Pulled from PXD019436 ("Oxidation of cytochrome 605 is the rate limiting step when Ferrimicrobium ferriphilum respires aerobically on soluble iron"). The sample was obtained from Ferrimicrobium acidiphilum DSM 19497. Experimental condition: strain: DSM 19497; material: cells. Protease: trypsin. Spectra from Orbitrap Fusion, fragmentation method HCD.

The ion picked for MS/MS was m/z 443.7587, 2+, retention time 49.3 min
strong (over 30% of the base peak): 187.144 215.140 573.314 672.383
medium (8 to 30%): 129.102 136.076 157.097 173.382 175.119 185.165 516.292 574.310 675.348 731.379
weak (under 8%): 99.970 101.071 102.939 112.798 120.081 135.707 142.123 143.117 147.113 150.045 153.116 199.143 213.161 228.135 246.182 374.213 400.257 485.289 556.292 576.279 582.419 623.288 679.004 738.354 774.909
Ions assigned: 175.12: y1, 374.21: y3, 516.29: y5, 573.31: y6, 672.38: y7, 215.14: b2, 556.29: y6-17, 187.14: a2, 129.10: VG-28 internal, 157.10: VG internal, 185.17: IV-28 internal, 213.16: IV internal, 228.14: VGA internal, 101.07: immonium Q
Top hit: TIVGAAAQR
ID confidence: 0.99
Formula: C37H67N13O12
Calculated mass: 885.5032 Da
Precursor error: -0.4 ppm
Share of listed intensity explained: 72%
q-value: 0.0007
Organism: Ferrimicrobium acidiphilum
Observed mass: 885.503 Da